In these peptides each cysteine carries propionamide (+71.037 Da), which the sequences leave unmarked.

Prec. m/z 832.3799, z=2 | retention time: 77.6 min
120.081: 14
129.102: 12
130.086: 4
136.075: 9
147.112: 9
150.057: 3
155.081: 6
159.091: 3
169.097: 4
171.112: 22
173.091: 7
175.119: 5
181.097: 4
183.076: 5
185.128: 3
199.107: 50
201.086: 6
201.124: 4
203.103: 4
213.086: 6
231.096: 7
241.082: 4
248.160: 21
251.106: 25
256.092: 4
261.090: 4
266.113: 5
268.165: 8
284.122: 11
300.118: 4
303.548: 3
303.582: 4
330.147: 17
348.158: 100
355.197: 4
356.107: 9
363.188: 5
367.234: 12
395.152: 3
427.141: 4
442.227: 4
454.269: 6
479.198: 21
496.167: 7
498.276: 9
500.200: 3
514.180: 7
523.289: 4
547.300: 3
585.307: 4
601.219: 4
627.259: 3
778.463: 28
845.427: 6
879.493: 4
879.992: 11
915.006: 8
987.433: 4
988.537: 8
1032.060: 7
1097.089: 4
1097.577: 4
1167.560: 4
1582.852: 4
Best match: EEDASLSSPAVVMPTM
Est. probability: 90%
Mods: none
Error: -1.7 ppm
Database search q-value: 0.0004
Neutral mass: 1662.745 Da
Order not fixed by the main ion series: E1-S8, P9-A10
Fragment ions:
150.06 → y1
231.10 → a2
241.08 → b2-H2O
251.11 → y2
268.17 → internal PAV
330.15 → y3-H2O
348.16 → y3
355.20 → internal SPAV
356.11 → b3-H2O
367.23 → internal PAVV
427.14 → b4-H2O
479.20 → y4
498.28 → internal PAVVM
514.18 → b5-H2O
627.26 → b6-H2O
845.43 → y8
987.43 → b10
1167.56 → b12-H2O

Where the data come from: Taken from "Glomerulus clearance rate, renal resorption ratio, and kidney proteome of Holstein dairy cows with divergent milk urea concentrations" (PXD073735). The material is from Bos taurus. Sample details: strain: German Holstein; material: kidney cortex and medulla; medium: total mixed ration, 15% crude protein. Proteins were subjected to digestion with trypsin. Analysis was carried out on Q Exactive HF.